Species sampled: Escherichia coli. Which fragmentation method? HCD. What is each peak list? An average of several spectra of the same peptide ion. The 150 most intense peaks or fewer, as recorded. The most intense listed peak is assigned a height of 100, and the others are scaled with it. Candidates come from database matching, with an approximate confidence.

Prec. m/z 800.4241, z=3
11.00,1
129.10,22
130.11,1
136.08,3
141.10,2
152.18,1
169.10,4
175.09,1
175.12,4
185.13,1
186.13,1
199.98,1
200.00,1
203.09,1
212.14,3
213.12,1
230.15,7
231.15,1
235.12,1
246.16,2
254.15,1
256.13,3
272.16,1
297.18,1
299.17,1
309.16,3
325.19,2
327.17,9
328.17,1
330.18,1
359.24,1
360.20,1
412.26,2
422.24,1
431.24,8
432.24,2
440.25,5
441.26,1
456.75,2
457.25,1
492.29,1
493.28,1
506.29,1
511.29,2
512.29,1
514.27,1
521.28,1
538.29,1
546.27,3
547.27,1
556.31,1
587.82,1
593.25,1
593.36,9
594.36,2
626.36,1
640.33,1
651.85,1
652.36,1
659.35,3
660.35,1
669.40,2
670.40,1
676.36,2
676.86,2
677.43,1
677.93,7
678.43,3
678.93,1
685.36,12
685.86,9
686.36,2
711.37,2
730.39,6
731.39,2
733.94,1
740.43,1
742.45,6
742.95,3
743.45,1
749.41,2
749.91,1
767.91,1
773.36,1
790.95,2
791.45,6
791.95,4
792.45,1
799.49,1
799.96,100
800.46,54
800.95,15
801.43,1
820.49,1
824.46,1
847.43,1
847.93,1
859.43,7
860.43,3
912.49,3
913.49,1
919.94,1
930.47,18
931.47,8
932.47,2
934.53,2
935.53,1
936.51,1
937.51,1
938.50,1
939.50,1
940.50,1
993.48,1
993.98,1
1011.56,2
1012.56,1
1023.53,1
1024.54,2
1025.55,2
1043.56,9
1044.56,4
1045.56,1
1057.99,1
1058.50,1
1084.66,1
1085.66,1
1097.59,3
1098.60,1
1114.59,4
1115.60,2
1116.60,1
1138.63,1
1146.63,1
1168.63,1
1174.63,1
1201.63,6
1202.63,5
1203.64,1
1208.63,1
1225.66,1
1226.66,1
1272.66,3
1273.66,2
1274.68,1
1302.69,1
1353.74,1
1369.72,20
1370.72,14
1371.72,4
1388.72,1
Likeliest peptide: KIRGEVNDVYQYNNIPHALR
Certainty: 90%
Chemical formula: C106H167N33O31 | Theoretical neutral mass: 2398.2506 Da | Explained intensity: 9%
Annotation: 136.08 (immonium Y); 175.12 (y1); 297.18 (y5++); 359.24 (y3); 456.75 (b8++); 457.25 (b8++ isotope); 506.29 (b9++); 587.82 (b10++); 593.36 (y5); 594.36 (y5 isotope); 651.85 (b11++); 652.36 (b11++ isotope); 820.49 (y7); 847.43 (b14++); 847.93 (b14++ isotope); 912.49 (b8); 913.49 (b8 isotope); 934.53 (y8); 935.53 (y8 isotope); 1011.56 (b9); 1012.56 (b9 isotope); 1097.59 (y9); 1098.60 (y9 isotope); 1146.63 (a10); 1174.63 (b10); 1208.63 (y10-NH3); 1225.66 (y10); 1226.66 (y10 isotope); 1302.69 (b11); 1388.72 (y11)